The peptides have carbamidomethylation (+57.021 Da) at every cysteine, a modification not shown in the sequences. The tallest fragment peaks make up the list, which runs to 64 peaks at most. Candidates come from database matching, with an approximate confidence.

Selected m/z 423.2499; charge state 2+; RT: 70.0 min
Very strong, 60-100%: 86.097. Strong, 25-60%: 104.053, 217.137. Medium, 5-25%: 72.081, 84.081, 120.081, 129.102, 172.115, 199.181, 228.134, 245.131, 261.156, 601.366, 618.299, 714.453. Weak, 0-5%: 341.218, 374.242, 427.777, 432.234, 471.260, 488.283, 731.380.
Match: MLLNLNK
Confidence in the match: 99%
Elemental formula: C37H68N10O10S | Monoisotopic mass: 844.4841 Da | Error: +1.4 ppm | Bond coverage: 5 of 6 | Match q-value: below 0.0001 | Taxon: Caenorhabditis elegans
Fragment assignments:
84.081,imm. K-NH3
86.097,imm. L/I
104.053,imm. M
129.102,y1-H2O
217.137,a2
228.134,int(LN)
245.131,b2
261.156,y2
341.218,int(LLN)
374.242,y3
471.260,y4-NH3
488.283,y4
601.366,y5
714.453,y6

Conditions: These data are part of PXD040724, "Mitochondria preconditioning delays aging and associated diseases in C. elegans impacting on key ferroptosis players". organism=Caenorhabditis elegans. The sample: material: whole worms; extract: tryptic digest of worm lysate. Enzyme: trypsin. Acquired on Q Exactive.